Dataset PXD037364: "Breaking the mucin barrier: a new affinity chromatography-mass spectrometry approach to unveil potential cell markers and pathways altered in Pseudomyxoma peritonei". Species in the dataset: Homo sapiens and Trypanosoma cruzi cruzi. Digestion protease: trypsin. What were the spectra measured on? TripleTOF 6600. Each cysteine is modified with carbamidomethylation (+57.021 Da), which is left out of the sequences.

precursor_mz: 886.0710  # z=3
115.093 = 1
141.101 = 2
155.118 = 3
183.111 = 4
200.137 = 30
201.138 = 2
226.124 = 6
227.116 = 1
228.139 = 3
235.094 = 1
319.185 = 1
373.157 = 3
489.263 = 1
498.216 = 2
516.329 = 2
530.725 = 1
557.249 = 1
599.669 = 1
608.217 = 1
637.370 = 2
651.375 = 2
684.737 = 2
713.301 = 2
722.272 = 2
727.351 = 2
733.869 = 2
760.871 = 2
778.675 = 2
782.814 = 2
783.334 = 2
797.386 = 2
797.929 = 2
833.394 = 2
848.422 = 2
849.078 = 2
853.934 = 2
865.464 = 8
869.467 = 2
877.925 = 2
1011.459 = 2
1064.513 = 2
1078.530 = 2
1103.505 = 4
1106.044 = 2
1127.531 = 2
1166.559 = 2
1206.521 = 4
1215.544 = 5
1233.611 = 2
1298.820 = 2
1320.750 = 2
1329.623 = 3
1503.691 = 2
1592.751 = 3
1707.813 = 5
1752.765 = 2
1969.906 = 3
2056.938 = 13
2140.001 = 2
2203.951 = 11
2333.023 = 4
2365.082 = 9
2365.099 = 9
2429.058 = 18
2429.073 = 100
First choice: NIPQM[+15.9949]SFDDTEREPDQTFSLNR - 0.90
Elemental formula: C111H170N32O42S | Explained intensity: 59% | Cleavages seen: 7 of 21 | Organism: Homo sapiens | Neutral mass: 2655.191 Da
Annotated peaks:
a(2) 200.137
b(2) 228.139
internal PQM[+15.9949] 373.157
y(7)-17 848.422
y(7) 865.464
y(20)-17^2+ 1206.521
y(13) 1592.751
y(14) 1707.813
y(16) 1969.906
y(17) 2056.938
y(18) 2203.951
y(20)-64 2365.082
y(20) 2429.073